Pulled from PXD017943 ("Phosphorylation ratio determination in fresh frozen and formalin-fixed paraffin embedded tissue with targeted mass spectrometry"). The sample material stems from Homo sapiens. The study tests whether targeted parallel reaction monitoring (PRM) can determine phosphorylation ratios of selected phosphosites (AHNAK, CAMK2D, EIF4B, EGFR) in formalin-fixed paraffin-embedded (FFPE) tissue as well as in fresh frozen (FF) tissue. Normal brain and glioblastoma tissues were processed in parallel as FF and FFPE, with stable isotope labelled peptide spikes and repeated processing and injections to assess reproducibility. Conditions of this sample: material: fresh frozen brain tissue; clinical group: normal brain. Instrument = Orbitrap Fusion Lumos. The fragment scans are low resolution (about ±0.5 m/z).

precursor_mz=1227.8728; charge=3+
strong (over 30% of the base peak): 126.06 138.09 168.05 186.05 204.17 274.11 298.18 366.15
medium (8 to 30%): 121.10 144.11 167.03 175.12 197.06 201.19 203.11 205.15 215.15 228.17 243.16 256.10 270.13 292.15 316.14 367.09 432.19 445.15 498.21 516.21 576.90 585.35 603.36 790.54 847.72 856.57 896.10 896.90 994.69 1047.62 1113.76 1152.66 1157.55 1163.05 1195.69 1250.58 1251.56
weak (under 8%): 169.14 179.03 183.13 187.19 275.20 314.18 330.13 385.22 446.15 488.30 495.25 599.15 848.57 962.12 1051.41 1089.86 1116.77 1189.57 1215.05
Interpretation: DSLEASPVLEDNSSHKT[Phospho]PDSLEPSPLKES[Phospho]PC[Carbamidomethyl]R 0.55; else DSLEASPVLEDNSS[Phospho]HKTPDSLEPSPLKES[Phospho]PC[Carbamidomethyl]R 0.25; else DSLEASPVLEDNS[Phospho]SHKTPDSLEPSPLKES[Phospho]PC[Carbamidomethyl]R 0.05; else anything else 0.15
The doubt is over which residue is modified.
Source protein: Ankyrin-2 (ANK2, Q01484)
Position in protein: 2435-2466
Organism: Homo sapiens
Fragment matches (top candidate): y2++ at 168.05, b3-H2O at 298.18, b4 at 445.15, y3 at 432.19, b3 at 316.14, y19++ at 1163.05, b5 at 516.21, prec-H3PO4+++ at 1195.69, y15-H3PO4++ or y14++ at 847.72, b5-H2O at 498.21, y6 at 856.57, y20-H3PO4++ at 1157.55, y1 at 175.12, y10 at 1250.58, b6-H2O at 585.35, y10-H3PO4++ at 576.90, y10 isotope at 1251.56, b2 at 203.11, b6 at 603.36, y13++ at 790.54, y21-H3PO4++ at 1215.05, y4 at 599.15, b4 isotope at 446.15, y31+++ at 1189.57, a5 at 488.30